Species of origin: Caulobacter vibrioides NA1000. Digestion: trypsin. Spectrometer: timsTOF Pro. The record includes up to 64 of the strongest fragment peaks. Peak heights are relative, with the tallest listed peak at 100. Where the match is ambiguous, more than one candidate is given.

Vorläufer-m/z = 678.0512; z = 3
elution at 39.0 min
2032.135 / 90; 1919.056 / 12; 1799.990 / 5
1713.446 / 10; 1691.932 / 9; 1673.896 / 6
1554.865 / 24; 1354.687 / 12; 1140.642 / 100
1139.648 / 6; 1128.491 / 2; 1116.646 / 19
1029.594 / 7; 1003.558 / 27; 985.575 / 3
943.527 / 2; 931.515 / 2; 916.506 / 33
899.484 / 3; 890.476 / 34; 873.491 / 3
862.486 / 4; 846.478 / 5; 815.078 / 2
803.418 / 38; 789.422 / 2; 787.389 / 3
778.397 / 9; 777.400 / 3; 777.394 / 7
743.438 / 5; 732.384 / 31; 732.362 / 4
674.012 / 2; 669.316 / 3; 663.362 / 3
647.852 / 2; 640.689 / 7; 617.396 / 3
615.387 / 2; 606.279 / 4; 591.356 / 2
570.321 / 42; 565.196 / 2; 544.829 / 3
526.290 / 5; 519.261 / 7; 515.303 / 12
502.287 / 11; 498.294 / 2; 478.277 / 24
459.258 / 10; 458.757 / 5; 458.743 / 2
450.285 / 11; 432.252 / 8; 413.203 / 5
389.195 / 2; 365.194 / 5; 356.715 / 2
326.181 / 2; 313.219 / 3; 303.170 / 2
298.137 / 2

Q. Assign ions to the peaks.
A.
519.261: y5
732.384: y7 +GR
803.418: y8 +A
916.506: y9 +L
458.757: y9 2+
1029.594: y10 +I
515.303: y10 2+
1554.865: y15
1691.932: y16 +H
846.478: y16 2+
931.515: y18 2+ +GL
1919.056: y19 +G
478.277: b5
777.394: b8 +PSD
389.195: b8 2+
890.476: b9 +L
1003.558: b10 +I
502.287: b10 2+
1116.646: b11 +I
943.527: b19 2+
899.484: y9-NH3
1673.896: y16-H2O
450.285: a5
862.486: a9
2032.135: p
365.194: int(GGLH)
413.203: int(PSDL)
526.290: int(PSDLI)

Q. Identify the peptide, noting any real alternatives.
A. IGGLHPSDLIILAGRPSMGK [99%]

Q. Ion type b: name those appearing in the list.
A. b5, b8, b9, b10, b11 and b19.

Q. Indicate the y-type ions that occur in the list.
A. y5, y7, y8, y9, y10, y15, y16, y18 and y19.

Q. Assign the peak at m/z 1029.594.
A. The ion y10 gives the peak at m/z 1029.594; it corresponds to the last 10 residues (ILAGRPSMGK), charge 1+.

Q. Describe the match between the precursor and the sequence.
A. Referenced to the computed m/z of 678.0506, the error is +0.9 ppm.